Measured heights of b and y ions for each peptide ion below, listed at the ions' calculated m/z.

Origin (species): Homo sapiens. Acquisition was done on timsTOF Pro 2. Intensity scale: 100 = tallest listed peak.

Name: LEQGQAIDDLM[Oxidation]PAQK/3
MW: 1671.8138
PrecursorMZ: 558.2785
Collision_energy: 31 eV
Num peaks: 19
243.134 38 b_2+
275.171 47 y_2+
346.208 17 y_3+
371.193 18 b_3+
428.214 14 b_4+
443.261 89 y_4+
556.273 18 b_5+
559.282 8 y_10++
590.297 100 y_5+
627.310 24 b_6+
703.381 55 y_6+
740.394 24 b_7+
780.372 22 y_14++
818.408 32 y_7+
855.421 15 b_8+
933.435 31 y_8+
970.448 25 b_9+
1046.519 23 y_9+
1302.636 37 y_12+

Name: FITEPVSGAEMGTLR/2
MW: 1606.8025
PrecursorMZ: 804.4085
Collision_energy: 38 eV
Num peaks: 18
261.160 28 b_2+
362.207 42 b_3+
389.251 30 y_3+
446.272 42 y_4+
491.250 100 b_4+
577.313 80 y_5+
588.303 38 b_5+
687.371 38 b_6+
706.355 27 y_6+
774.403 15 b_7+
777.392 31 y_7+
831.425 45 b_8+
834.414 73 y_8+
902.462 31 b_9+
921.446 41 y_9+
1020.514 19 y_10+
1117.567 42 y_11+
1347.657 41 y_13+

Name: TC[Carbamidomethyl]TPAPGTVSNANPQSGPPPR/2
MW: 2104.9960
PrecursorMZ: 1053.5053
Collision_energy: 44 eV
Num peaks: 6
523.299 86 y_5+
531.223 87 b_5+
786.345 55 b_8+
835.442 100 y_8+
885.413 99 b_9+
949.485 73 y_9+